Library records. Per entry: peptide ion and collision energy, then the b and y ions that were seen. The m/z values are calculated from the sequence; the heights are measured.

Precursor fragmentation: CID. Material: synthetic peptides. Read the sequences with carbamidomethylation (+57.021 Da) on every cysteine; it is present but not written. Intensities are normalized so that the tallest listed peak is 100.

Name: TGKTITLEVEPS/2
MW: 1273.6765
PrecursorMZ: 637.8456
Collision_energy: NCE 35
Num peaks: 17
203.103 28 y2
332.145 6 y3
358.221 2 b7++
388.219 1 b4
431.214 2 y4
472.277 2 b9++
501.303 11 b5
536.798 5 b10++
560.256 14 y5
585.324 8 b11++
602.351 8 b6
673.340 5 y6
715.435 28 b7
774.388 8 y7
844.477 12 b8
943.546 25 b9
1072.589 100 b10

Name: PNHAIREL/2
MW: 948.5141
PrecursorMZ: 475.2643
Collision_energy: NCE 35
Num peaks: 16
212.103 18 b2
261.145 2 y2
345.196 5 b6++
349.162 15 b3
369.716 100 y6++
409.717 35 b7++
417.246 24 y3
420.199 16 b4
426.738 32 y7++
530.330 42 y4
533.283 10 b5
601.367 66 y5
689.384 8 b6
738.426 58 y6
818.427 3 b7
852.469 3 y7

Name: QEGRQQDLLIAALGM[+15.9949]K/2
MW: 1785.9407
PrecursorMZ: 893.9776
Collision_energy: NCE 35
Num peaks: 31
351.170 14 y3
464.254 18 y4
471.231 21 b4
535.291 29 y5
591.317 4 b10++
599.290 4 b5
606.328 50 y6
626.836 4 b11++
658.866 4 y12++
662.354 18 b12++
718.896 4 b13++
719.412 21 y7
727.348 14 b6
736.916 4 y13++
747.407 21 b14++
765.427 100 y14++
820.925 21 b15++
829.948 25 y15++
832.496 18 y8
842.375 86 b7
945.580 82 y9
955.459 14 b8
1060.607 7 y10
1068.543 21 b9
1181.627 43 b10
1188.666 4 y11
1252.664 32 b11
1316.724 4 y12
1323.702 29 b12
1436.786 32 b13
1493.807 7 b14

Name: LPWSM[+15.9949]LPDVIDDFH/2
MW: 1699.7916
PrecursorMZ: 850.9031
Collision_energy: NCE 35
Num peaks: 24
303.145 12 y2
397.223 5 b3
418.172 9 y3
484.255 3 b4
533.199 14 y4
609.279 2 y10++
631.291 15 b5
646.283 15 y5
652.795 2 y11++
744.375 30 b6
745.352 38 y6
794.361 50 y13++
860.378 4 y7
956.455 14 b8
957.431 100 y8
1055.523 15 b9
1070.515 23 y9
1168.607 11 b10
1217.551 11 y10
1283.634 9 b11
1304.583 19 y11
1398.661 21 b12
1490.662 9 y12
1545.729 13 b13

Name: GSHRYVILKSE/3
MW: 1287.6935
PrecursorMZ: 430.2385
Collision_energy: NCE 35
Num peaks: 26
145.061 2 b2
148.060 4 y1
219.614 6 b4++
235.092 10 y2
238.639 2 y4++
282.120 2 b3
295.181 10 y5++
301.146 22 b5++
344.716 2 y6++
350.680 100 b6++
363.187 12 y3
407.222 41 b7++
438.221 5 b4
463.764 11 b8++
476.271 39 y4
504.298 32 y8++
527.811 15 b9++
571.327 13 b10++
572.827 51 y9++
589.356 57 y5
601.284 7 b5
688.424 6 y6
700.353 16 b6
813.437 5 b7
851.487 1 y7
926.521 9 b8

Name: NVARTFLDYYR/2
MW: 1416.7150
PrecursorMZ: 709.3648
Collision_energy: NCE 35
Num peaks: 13
338.182 1 y2
441.257 3 b4
459.246 1 b8++
501.246 91 y3
616.273 4 y4
689.373 2 b6
729.357 3 y5
802.457 4 b7
876.425 4 y6
917.484 100 b8
977.473 10 y7
1080.547 8 b9
1243.611 8 b10

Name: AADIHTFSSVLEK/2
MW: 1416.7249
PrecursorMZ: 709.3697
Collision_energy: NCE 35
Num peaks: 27
258.108 20 b3
276.155 4 y2
371.193 6 b4
389.239 9 y3
465.719 2 b9++
488.308 5 y4
508.251 28 b5
515.254 42 b10++
524.277 43 y9++
571.796 50 b11++
575.340 8 y5
580.819 44 y10++
609.299 20 b6
638.333 27 y11++
662.372 20 y6
673.851 7 y12++
756.367 8 b7
809.440 48 y7
843.400 6 b8
910.488 100 y8
930.432 8 b9
1029.500 20 b10
1047.547 75 y9
1142.584 14 b11
1160.631 3 y10
1271.627 16 b12
1275.658 3 y11

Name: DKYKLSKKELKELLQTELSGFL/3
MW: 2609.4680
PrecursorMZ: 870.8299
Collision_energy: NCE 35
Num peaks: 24
279.170 4 y2
423.224 4 y4
536.308 4 y5
617.364 8 b10++
648.372 4 b5
681.411 12 b11++
735.404 8 b6
745.927 8 y13++
766.398 20 y7
802.475 32 b13++
859.017 20 b14++
923.046 56 b15++
973.570 24 b16++
982.059 8 y17++
1007.541 8 y9
1038.601 52 y18++
1094.633 96 b18++
1102.649 12 y19++
1120.636 12 b9
1138.149 48 b19++
1166.660 100 b20++
1184.180 12 y20++
1240.194 32 b21++
1249.667 4 y11

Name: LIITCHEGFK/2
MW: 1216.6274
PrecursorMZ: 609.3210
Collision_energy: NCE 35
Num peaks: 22
227.175 21 b2
294.181 26 y2
340.259 7 b3
351.203 7 y3
389.171 3 y6++
434.223 1 b7++
439.695 5 y7++
441.307 7 b4
462.734 6 b8++
480.245 20 y4
496.237 100 y8++
536.268 10 b9++
552.779 19 y9++
601.338 50 b5
617.304 7 y5
738.397 5 b6
777.335 20 y6
867.439 8 b7
878.383 66 y7
924.461 5 b8
991.467 65 y8
1071.529 8 b9

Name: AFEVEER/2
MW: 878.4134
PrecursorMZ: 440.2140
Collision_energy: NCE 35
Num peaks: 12
175.119 5 y1
219.113 52 b2
304.162 9 y2
331.161 4 y5++
348.155 23 b3
404.695 14 y6++
433.204 31 y3
447.224 4 b4
532.273 51 y4
576.266 4 b5
661.315 100 y5
705.309 2 b6

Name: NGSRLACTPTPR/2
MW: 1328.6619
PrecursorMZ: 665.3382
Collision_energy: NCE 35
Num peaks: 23
259.104 37 b3
272.172 17 y2
373.219 3 y3
380.182 7 b7++
401.697 20 y7++
415.205 17 b4
458.239 7 y8++
470.272 33 y4
528.289 7 b5
529.756 100 b10++
536.290 17 y9++
571.320 27 y5
578.282 7 b11++
579.806 7 y10++
599.326 13 b6
608.317 13 y11++
731.350 37 y6
759.357 13 b7
802.388 47 y7
860.404 40 b8
915.472 50 y8
1058.505 57 b10
1155.557 7 b11